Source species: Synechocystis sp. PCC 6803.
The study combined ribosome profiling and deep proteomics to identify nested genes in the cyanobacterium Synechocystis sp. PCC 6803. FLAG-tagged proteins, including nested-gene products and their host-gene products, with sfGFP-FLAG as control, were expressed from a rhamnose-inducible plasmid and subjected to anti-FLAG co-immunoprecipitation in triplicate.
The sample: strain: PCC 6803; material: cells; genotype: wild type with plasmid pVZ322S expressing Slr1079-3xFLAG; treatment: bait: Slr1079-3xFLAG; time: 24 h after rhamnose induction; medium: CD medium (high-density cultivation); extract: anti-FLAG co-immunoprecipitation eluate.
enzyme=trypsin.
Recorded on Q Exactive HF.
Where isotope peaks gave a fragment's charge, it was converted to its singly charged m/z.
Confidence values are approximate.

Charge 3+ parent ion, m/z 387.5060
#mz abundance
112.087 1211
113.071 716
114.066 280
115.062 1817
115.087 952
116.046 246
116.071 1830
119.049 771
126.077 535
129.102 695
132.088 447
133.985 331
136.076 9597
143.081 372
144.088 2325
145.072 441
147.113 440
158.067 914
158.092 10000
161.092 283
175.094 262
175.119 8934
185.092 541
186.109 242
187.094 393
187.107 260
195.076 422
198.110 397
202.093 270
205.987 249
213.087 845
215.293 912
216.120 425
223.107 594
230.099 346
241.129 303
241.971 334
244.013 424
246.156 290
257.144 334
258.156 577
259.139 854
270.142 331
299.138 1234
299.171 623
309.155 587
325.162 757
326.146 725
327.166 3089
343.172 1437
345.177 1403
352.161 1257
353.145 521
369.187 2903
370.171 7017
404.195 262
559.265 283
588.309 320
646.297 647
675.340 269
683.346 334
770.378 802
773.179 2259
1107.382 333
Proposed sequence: YYSTSHQM[+15.9949]K
Match confidence: 0.90
Formula: C50H73N13O17S
Theoretical neutral mass: 1159.4968 Da
Bonds covered: 3 of 8
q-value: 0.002
Protein match: NAD(P)H-quinone oxidoreductase subunit K 1 (ndhK1, P19050)
Neutral mass: 1159.496 Da
Matched peaks: [(147.113, "y1"), (559.265, "y4"), (646.297, "y5"), (129.102, "y1-H2O"), (404.195, "y3-H2O"), (683.346, "y6-CH4SO"), (770.378, "y7-CH4SO"), (299.138, "a2"), (136.076, "imm(Y)")]